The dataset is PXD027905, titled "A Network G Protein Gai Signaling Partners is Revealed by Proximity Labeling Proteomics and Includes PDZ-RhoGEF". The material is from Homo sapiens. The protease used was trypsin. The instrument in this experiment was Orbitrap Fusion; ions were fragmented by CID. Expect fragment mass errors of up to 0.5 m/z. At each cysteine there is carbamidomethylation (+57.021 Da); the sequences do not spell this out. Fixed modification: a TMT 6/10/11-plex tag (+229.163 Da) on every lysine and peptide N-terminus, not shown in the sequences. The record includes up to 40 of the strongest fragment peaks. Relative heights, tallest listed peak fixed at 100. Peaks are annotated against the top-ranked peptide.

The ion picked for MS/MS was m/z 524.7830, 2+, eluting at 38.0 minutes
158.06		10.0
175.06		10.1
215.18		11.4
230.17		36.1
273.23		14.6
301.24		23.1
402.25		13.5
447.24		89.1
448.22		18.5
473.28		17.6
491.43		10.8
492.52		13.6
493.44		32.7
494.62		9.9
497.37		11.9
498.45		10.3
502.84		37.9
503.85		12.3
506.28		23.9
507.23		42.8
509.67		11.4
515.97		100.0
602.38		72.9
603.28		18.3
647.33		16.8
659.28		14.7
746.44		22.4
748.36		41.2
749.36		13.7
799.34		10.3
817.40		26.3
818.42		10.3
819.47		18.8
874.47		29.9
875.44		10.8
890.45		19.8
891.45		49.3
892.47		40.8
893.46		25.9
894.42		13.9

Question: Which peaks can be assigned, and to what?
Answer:
- y1, 175.06
- y5, 447.24
- y7, 647.33
- y8, 748.36
- b1, 301.24
- b2, 402.25
- b3, 473.28
- b4, 602.38
- b5, 659.28
- b6, 746.44
- b7, 817.40
- b8, 874.47
- y1-NH3, 158.06
- b7-H2O, 799.34
- a1, 273.23
- y2-NH3 or y5-H2O++, 215.18
- parent-H2O++, 515.97
- y5 iso1, 448.22
- b4 iso1, 603.28
- y8 iso1, 749.36
- b7 iso1, 818.42
- b8 iso1, 875.44

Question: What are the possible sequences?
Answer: ATAEGSAGR (99%)

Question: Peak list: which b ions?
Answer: b1, b2, b3, b4, b5, b6, b7 and b8.

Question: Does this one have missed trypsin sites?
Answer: Zero.

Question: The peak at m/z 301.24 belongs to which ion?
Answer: The signal at m/z 301.24 is annotated b1: the first residue (A), charge 1+.